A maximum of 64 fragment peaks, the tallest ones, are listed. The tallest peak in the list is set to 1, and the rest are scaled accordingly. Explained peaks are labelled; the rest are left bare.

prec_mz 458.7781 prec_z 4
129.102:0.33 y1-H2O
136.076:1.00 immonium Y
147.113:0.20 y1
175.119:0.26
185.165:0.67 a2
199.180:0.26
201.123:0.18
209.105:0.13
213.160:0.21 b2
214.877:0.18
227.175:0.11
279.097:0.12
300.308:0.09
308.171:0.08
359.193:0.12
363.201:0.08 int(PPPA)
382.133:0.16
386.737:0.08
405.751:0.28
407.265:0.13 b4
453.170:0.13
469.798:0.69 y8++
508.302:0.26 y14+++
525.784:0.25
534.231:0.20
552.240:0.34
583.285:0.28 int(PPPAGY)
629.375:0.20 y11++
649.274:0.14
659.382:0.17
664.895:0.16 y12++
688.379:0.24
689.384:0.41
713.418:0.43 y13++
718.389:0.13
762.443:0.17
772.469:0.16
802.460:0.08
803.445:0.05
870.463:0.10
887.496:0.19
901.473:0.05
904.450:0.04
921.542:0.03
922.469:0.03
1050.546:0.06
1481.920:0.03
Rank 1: VLPPPAGYVPIRTPARK
Chance of being right: 90%
Alternative assignments: -
PTMs: none
Calculated mass: 1831.0832 Da
Explained intensity: 48%
Backbone bonds with an ion: 7 of 16
Protein: Splicing factor 3B subunit 1 (Sf3b1, Q99NB9)
Location: 414-430
Measured neutral mass: 1831.083 Da
Residues the ladder does not order: V1-L2, G7-V9, P10-R16
Likely co-fragmented peptide: VAHEDPMYDIIRENK/4 at m/z 458.23, with b3 308.171, b5 552.240, y5 659.382, y6 772.469, y7 887.496

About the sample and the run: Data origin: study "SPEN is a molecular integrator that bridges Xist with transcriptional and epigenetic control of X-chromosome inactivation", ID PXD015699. Taxonomy: Mus musculus. Recorded for this sample: material: nuclear extract; extract: GFP-trap immunoprecipitate. Proteolysis: trypsin. Measured on Q Exactive HF-X (HCD).